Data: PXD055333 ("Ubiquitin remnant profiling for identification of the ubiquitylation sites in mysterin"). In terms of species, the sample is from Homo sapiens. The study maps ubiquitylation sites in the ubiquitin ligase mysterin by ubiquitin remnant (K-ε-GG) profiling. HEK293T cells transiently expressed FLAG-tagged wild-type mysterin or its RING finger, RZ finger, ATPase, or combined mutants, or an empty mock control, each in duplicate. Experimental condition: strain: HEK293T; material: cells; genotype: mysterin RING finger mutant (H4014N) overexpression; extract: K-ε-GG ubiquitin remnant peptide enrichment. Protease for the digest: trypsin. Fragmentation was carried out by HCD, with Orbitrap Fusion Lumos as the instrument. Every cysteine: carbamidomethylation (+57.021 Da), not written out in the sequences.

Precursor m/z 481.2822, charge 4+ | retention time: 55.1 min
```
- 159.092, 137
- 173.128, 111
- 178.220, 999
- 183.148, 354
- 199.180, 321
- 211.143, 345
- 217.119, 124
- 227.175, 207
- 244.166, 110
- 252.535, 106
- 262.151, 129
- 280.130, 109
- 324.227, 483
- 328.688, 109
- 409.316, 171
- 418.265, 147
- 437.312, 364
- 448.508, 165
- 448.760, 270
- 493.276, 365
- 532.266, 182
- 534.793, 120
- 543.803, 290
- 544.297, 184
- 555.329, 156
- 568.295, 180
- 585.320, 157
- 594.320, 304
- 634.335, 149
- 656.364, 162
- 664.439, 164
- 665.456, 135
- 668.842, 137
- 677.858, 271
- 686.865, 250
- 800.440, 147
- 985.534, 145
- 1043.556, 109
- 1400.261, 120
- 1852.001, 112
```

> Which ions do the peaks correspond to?
mz,ion
418.265,y4
555.329,y5
656.364,y6
328.688,y6^2
985.534,y8
493.276,y8^2
543.803,y9^2
594.320,y10^2
686.865,y13^2
211.143,b2
324.227,b3
437.312,b4
664.439,b7
534.793,y9-18^2
585.320,y10-18^2
677.858,y13-18^2
183.148,a2
409.316,a4
199.180,LL-28 internal
227.175,LL internal

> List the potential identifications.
{"IPLLIGGATTSK[+114.0429]THTAVK": "very strong, 99%"}